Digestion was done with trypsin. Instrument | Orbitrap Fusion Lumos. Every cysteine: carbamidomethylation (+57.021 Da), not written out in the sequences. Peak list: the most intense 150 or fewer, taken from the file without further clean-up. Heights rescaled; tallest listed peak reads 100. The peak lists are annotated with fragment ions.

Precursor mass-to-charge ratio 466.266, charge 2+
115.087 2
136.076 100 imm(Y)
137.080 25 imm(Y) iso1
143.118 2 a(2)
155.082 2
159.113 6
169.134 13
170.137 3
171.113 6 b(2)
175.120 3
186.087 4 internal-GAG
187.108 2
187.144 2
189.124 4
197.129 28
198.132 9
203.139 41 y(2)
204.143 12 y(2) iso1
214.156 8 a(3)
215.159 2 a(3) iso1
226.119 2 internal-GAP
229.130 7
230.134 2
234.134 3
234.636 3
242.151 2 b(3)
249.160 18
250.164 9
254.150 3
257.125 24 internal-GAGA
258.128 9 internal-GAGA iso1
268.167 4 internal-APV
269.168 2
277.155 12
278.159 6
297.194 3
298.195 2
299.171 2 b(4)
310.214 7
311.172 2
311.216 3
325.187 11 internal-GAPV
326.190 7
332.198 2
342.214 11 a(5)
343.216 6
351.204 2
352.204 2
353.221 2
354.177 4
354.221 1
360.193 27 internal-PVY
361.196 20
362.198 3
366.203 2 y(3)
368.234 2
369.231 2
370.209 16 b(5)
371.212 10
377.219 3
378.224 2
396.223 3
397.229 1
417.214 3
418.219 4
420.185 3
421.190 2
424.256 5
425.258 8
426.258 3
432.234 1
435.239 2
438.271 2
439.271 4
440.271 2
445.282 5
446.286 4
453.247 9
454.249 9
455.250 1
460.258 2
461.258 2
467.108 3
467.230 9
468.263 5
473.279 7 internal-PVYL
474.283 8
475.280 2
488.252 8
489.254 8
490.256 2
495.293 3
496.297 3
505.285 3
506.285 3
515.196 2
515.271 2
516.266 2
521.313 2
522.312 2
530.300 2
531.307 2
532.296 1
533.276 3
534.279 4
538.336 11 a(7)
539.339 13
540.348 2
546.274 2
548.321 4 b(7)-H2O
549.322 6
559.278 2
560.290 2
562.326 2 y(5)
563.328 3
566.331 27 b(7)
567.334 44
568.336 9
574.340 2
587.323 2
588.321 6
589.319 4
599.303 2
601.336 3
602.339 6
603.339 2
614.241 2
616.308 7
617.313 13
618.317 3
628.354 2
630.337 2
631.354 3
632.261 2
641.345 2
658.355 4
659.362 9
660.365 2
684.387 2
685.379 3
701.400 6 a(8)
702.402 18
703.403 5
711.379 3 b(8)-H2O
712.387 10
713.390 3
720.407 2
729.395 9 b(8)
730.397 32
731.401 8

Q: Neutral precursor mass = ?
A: 930.517 Da, obtained as 2 × (m/z − 1.00728).

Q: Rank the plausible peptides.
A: IGAGAPVYLA - very high